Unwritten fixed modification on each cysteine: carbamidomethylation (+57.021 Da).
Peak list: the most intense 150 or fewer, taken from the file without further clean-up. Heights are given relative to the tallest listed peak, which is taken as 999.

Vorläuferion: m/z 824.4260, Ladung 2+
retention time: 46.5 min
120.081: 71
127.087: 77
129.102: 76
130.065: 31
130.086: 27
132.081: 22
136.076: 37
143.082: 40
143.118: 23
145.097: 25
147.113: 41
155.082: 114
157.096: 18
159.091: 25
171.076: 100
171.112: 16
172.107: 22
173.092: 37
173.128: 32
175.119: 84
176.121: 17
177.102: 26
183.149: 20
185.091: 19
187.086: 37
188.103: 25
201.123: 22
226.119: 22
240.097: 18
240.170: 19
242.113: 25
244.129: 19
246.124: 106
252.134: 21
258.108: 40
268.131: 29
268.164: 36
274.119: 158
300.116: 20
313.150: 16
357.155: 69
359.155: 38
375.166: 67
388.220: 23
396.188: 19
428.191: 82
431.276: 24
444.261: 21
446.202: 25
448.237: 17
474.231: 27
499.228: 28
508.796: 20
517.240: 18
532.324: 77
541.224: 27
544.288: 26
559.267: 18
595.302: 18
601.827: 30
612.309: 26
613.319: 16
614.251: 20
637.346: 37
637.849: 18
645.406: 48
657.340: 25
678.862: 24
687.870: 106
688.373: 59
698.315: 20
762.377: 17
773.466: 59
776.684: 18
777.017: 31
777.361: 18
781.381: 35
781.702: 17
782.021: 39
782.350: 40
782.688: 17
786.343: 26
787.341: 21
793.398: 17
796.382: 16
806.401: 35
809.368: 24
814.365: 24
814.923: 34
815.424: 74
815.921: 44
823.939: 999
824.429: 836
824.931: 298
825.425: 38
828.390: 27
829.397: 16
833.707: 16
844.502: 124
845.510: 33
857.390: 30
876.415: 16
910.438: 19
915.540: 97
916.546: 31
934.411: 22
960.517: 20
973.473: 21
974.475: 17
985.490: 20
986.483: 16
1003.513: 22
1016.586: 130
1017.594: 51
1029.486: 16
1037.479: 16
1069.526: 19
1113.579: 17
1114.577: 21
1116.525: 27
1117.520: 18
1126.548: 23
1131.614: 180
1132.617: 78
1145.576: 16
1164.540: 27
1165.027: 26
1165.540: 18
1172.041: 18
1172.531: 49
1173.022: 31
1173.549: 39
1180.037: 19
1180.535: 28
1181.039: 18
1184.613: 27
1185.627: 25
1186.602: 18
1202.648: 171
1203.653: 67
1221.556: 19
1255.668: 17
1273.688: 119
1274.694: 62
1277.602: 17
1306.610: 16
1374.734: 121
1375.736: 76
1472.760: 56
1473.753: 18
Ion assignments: {"129.102": "y1-H2O", "130.086": "y1-NH3", "143.082": "internal AA", "145.097": "internal TA-CO", "147.113": "y1", "155.082": "internal TA-H2O", "159.091": "imm(W)", "173.092": "internal TA", "226.119": "internal TAA-H2O", "244.129": "internal TAA", "246.124": "a2", "258.108": "internal AAD", "274.119": "b2", "357.155": "b3-H2O", "359.155": "internal TAAD", "375.166": "b3", "428.191": "b4-H2O", "431.276": "y3", "446.202": "b4", "499.228": "b5-H2O", "508.796": "y9++", "517.240": "b5", "532.324": "y4", "601.827": "y11++", "614.251": "b6-H2O", "637.346": "y12++", "637.849": "y12++ M+1", "645.406": "y5", "678.862": "y13-H2O++", "687.870": "y13++", "688.373": "y13++ M+1", "773.466": "y6", "786.343": "b8-H2O", "787.341": "b8-H2O M+1", "815.424": "parent-H2O++", "815.921": "parent-H2O++ M+1", "824.429": "parent++", "824.931": "parent++ M+1", "825.425": "parent++ M+2", "844.502": "y7", "845.510": "y7 M+1", "915.540": "y8", "916.546": "y8 M+1", "1016.586": "y9", "1017.594": "y9 M+1", "1114.577": "y10-NH3", "1116.525": "b11", "1117.520": "b11 M+1", "1131.614": "y10", "1132.617": "y10 M+1", "1202.648": "y11", "1203.653": "y11 M+1", "1255.668": "y12-H2O", "1273.688": "y12", "1274.694": "y12 M+1", "1374.734": "y13", "1375.736": "y13 M+1"}
Best match: SWTAADTAAQITQRK
P(correct): 99%
Mods: none | Monoisotopic mass: 1646.8376 Da | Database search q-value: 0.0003 | Order taken from the database: S1-W2, Q13-R14

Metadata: Taxon: Homo sapiens. The sample: material: healthy skin; clinical group: healthy volunteer. Proteolysis: trypsin. Instrument = Q Exactive; fragmentation = HCD.